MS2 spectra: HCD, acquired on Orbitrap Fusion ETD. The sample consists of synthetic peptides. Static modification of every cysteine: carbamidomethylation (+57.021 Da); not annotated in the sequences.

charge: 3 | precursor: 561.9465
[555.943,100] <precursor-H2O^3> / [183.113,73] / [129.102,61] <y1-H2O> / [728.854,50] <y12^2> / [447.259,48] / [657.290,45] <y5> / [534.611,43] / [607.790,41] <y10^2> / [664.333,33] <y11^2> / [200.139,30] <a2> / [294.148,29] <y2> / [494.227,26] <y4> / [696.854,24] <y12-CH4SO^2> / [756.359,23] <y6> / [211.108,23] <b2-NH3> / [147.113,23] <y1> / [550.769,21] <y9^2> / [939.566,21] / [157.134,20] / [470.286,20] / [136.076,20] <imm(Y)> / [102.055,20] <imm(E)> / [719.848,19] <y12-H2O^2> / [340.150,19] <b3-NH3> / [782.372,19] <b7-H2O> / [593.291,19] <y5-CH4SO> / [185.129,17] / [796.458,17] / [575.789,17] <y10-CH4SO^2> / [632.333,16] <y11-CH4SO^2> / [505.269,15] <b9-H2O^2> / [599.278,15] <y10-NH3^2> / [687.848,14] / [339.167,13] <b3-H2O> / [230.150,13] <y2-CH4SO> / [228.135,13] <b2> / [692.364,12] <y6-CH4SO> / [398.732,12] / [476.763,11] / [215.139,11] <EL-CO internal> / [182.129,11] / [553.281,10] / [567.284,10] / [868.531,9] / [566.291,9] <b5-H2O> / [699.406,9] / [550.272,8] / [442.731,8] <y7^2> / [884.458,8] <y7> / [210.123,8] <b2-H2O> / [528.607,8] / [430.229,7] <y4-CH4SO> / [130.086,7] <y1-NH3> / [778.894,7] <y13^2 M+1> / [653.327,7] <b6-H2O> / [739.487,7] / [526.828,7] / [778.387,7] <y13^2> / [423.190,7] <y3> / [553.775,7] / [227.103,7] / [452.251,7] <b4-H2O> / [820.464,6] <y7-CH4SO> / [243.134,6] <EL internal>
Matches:
* QVELNSEKVYAEM[Oxidation]K | 0.99
Monoisotopic mass: 1682.8185 Da
Intensity explained: 69%
Bond coverage: 12 of 13
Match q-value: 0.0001
Neutral mass: 1682.818 Da
Order not fixed by the main ion series: S6-E7